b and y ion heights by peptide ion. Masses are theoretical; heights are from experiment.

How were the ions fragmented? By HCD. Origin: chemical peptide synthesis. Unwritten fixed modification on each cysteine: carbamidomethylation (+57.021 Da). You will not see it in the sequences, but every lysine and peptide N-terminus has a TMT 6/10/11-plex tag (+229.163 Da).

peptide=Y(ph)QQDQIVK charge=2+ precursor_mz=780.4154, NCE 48
376.276; 100 y1
473.200; 86 b1
844.344; 80 b4
475.344; 54 y2
972.403; 35 b5
601.258; 33 b2
729.317; 19 b3
716.487; 17 y4
588.428; 16 y3
1085.487; 5 b6

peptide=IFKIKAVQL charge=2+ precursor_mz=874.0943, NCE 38
694.983; 100 b6++
744.518; 87 b7++
659.465; 74 b5++
808.547; 71 b8++
343.254; 52 b1
847.581; 41 b3
787.524; 31 y5
960.665; 24 b4
1404.934; 21 y8
702.971; 18 y8++
490.323; 17 b2
900.608; 17 y6
1257.866; 8 y7
629.437; 5 y7++
260.160; 4 y2
480.836; 4 b4++
1317.922; 2 b5
1388.960; 2 b6

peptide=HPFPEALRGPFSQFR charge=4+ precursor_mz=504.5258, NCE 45
367.229; 100 b1
589.825; 45 y10++
175.119; 22 y1
838.421; 20 y7
702.873; 12 y12++
184.118; 8 b1++
654.346; 8 y11++
781.399; 7 y6
537.278; 5 y4
232.645; 4 b2++
322.187; 4 y2
464.282; 4 b2
611.350; 4 b3
589.338; 3 b8++
684.346; 3 y5
450.246; 2 y3
550.291; 2 y14+++
497.764; 1 y8++
776.407; 1 y13++

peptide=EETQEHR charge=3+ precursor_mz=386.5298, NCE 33
488.255; 100 b2
312.178; 84 y2
359.213; 84 b1
175.119; 64 y1
441.220; 59 y3
589.303; 30 b3
569.279; 22 y4
156.593; 20 y2++
717.362; 7 b4

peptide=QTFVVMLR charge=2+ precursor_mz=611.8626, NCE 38
175.119; 100 y1
705.413; 61 b4
804.482; 57 b5
606.345; 41 b3
358.229; 36 b1
865.496; 25 y7
935.522; 24 b6
459.276; 18 b2
764.449; 11 y6
288.203; 8 y2
419.243; 7 y3
518.312; 7 y4
617.380; 7 y5
1048.606; 7 b7